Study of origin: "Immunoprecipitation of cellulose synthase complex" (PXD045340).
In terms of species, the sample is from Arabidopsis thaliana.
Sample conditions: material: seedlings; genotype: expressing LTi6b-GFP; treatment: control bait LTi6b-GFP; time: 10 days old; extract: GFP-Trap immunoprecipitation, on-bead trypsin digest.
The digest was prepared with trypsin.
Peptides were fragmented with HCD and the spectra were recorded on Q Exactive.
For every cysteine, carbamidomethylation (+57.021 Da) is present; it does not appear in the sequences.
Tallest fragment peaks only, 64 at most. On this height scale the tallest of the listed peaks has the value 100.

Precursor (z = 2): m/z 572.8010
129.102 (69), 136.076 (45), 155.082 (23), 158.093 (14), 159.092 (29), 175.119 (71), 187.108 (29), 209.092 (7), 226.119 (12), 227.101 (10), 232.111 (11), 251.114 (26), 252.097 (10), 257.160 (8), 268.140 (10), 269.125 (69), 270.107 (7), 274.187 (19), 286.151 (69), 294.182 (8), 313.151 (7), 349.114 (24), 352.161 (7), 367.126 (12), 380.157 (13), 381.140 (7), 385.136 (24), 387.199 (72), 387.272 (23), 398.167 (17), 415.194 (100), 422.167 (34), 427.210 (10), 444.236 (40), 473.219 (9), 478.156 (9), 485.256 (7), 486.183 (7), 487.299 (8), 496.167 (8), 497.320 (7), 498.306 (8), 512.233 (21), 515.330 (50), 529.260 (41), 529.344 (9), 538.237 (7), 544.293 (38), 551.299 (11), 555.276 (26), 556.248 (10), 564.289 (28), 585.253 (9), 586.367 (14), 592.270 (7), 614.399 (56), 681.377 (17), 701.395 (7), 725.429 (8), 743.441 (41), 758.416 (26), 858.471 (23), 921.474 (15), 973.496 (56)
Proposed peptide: (carb)-KDDEVQIVR
Conf.: 0.90
Runners-up: nothing close
Mods: carbamylation on the N-terminus
Chemical formula: C47H81N15O18
Calculated mass: 1143.5884 Da
Error: -0.8 ppm
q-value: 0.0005
Order not shown by the fragments: none
Fragment annotation: y1-NH3 = 158.093 | y1 = 175.119 | y2-NH3 = 257.160 | b2-H2O = 269.125 | b2-NH3 = 270.107 | y2 = 274.187 | b3-NH3 = 385.136 | y3 = 387.272 | b7-H2O++ = 427.210 | y4-H2O = 497.320 | y4-NH3 = 498.306 | y4 = 515.330 | p-NH3++ = 564.289 | y5 = 614.399 | y6-H2O = 725.429 | y6 = 743.441 | y7 = 858.471 | y8 = 973.496